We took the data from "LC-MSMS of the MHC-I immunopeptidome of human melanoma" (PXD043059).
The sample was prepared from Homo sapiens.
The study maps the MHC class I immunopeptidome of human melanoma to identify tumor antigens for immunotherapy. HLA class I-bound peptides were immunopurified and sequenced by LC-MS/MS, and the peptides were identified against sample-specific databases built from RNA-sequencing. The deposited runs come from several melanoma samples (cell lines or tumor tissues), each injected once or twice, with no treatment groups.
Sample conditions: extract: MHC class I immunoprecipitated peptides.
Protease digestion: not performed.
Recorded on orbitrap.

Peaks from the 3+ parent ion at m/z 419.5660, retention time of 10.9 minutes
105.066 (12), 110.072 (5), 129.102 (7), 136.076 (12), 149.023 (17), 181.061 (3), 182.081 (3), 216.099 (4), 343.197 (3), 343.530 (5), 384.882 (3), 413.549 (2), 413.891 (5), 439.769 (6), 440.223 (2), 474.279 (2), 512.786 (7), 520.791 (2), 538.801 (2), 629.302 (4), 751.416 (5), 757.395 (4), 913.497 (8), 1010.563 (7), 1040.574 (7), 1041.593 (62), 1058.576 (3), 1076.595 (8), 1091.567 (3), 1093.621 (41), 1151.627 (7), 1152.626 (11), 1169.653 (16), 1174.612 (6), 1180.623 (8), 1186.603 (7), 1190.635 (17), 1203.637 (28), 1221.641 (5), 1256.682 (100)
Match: SQKRKYRQY
Match confidence: 99%
Modifications: none
Elemental formula: C55H89N19O15
Precursor mass error: -1.9 ppm
Matched intensity: 52%
Taxon: Homo sapiens
Observed mass: 1255.676 Da
Residues the ladder does not order: Y6-R7
Fragment ions: precursor 1256.682, y7 1041.593, y8 1169.653, immonium Y 136.076, y8-NH3 1152.626, y6 913.497, y7-NH3 2+ 512.786, precursor-NH3 3+ 413.891, y5 757.395, y4 629.302, b2 216.099, b8-NH3 1058.576, y1 182.081, b7 2+ 474.279